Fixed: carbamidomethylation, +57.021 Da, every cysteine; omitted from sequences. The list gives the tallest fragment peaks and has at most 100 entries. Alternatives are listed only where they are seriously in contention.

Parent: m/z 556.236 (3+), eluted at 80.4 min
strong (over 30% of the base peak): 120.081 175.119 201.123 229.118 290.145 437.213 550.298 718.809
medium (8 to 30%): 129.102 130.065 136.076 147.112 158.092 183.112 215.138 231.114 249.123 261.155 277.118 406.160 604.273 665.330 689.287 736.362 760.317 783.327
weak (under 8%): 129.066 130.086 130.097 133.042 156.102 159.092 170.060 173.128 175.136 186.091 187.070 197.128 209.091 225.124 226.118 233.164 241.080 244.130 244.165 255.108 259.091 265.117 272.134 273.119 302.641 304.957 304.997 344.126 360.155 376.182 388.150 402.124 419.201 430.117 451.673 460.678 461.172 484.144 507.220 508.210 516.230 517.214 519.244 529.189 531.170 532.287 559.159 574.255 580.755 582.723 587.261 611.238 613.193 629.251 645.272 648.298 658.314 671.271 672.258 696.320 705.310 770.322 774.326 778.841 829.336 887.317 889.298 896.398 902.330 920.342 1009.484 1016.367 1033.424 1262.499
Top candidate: VEFEELCADLFDR and an aluminium ion in place of three protons (+23.958 Da), position not fixed by the fragments
Confidence: high
Protein: Hypoxia up-regulated protein 1 (Hyou1, Q9JKR6)
Assigned peaks: 201.12 is a2+, 120.08 is Imm-F, 175.12 is y1+, 229.12 is b2+, 550.30 is y4+, 290.15 is y2+, 437.21 is y3+, 249.12 is int EF-CO, 277.12 is int EF, 760.32 is y6+, 406.16 is int EFE, 689.29 is y5+, 158.09 is y1-NH3+, 451.67 is y7-H2O++, 376.18 is b3+, 273.12 is y2-NH3+, 460.68 is y7++, 517.21 is y8++, 133.04 is Imm-C(cam), 272.13 is y2-H2O+, 902.33 is y7-H2O+, 388.15 is int EFE-H2O, 241.08 is int EE-H2O, 672.26 is y5-NH3+, 484.14 is int LCAD[+23.9581], 532.29 is y4-H2O+, 259.09 is int EE, 671.27 is y5-H2O+, 508.21 is y8-H2O++, 519.24 is int FEEL, 920.34 is y7+, 419.20 is y3-H2O+, 1033.42 is y8+

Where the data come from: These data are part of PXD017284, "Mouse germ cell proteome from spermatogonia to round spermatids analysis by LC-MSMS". The sample was taken from Mus musculus. For digestion, trypsin was used. Data were collected with HCD fragmentation on Q Exactive HF.